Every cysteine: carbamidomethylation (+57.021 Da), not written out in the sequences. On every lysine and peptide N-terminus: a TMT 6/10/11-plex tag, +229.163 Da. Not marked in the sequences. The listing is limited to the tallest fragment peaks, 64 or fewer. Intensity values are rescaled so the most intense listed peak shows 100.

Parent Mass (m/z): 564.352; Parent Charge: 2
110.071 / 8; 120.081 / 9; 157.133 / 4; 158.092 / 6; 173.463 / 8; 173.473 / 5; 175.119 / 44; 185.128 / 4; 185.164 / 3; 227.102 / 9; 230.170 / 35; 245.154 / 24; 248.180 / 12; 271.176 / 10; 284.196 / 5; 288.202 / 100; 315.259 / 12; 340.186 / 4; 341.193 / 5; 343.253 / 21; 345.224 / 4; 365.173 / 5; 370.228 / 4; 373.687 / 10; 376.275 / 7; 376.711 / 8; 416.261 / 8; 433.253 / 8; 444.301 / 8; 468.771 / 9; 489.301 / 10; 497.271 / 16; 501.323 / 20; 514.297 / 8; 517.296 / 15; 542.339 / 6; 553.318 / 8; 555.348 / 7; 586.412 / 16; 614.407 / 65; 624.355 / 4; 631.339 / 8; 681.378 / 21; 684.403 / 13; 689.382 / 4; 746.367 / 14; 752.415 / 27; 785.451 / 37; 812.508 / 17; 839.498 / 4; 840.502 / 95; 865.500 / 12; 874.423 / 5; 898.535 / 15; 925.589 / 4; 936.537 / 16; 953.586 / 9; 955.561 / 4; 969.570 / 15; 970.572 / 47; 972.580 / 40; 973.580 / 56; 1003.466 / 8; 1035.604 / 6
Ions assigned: 158.092 -> y1-NH3 | 175.119 -> y1 | 227.102 -> internal PE | 230.170 -> tag ion | 271.176 -> y2-NH3 | 288.202 -> y2 | 315.259 -> a1 | 340.186 -> internal LPE | 343.253 -> b1 | 444.301 -> b2 | 497.271 -> y4-NH3 | 501.323 -> b3 | 514.297 -> y4 | 555.348 -> precursor-H2O++ | 586.412 -> a4 | 614.407 -> b4 | 684.403 -> y6 | 785.451 -> y7 | 812.508 -> a6 | 840.502 -> b6 | 925.589 -> a7 | 953.586 -> b7
First choice: LTGLPEIR (0.99)
Theoretical neutral mass: 1126.6913 Da
Matched intensity: 53%
Bond coverage: 6 of 7
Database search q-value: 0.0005
Source protein: Leucine rich repeat domain-containing protein (CTHT_0069340, G0SHA7)
Position in protein: 562-569
Measured neutral mass: 1126.689 Da

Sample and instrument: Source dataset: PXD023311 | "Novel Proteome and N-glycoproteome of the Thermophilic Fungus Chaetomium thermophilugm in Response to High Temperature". The sample comes from Thermochaetoides thermophila. Protease used: trypsin. MS instrument: Q Exactive Plus | fragmentation: HCD.